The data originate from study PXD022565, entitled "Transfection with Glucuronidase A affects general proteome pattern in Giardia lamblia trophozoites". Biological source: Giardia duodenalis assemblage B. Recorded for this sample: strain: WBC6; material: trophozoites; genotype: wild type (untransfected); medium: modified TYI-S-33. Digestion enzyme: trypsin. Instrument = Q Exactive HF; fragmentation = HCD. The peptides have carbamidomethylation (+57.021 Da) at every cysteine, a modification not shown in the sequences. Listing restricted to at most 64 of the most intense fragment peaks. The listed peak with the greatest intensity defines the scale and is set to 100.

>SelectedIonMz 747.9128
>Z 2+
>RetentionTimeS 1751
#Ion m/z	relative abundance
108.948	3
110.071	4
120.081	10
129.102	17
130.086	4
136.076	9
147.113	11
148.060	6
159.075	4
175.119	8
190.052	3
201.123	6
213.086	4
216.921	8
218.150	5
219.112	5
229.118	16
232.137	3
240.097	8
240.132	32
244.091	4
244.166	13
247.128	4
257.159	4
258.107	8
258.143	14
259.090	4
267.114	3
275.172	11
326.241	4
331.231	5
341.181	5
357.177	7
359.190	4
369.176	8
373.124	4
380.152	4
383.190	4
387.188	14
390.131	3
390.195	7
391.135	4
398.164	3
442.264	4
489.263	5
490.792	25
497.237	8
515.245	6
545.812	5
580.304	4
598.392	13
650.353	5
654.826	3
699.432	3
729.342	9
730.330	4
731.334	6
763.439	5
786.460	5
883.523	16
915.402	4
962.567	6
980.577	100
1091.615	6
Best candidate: GTVEQPPSTPAVLAK [high]
Modified residues: none
Formula: C66H111N17O22
Calculated monoisotopic mass: 1493.8090 Da
Intensity explained: 66%
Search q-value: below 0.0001
Observed mass: 1493.811 Da
Stretches of unproven order: G1-T2, P10-V12
Assigned peaks: 129.102 [y1-H2O], 130.086 [y1-NH3], 147.113 [y1], 159.075 [b2], 201.123 [y2-NH3], 218.150 [y2], 229.118 [int(VE)], 240.097 [int(EQ-H2O)], 240.132 [b3-H2O], 258.107 [int(EQ)], 258.143 [b3], 331.231 [y3], 357.177 [int(VEQ)], 359.190 [a4], 369.176 [b4-H2O], 383.190 [int(PPST)], 387.188 [b4], 442.264 [y9^2+], 490.792 [y10^2+], 497.237 [b5-H2O], 515.245 [b5], 545.812 [y11-H2O^2+], 598.392 [y6], 699.432 [y7], 786.460 [y8], 883.523 [y9], 962.567 [y10-H2O], 980.577 [y10], 1091.615 [y11-NH3]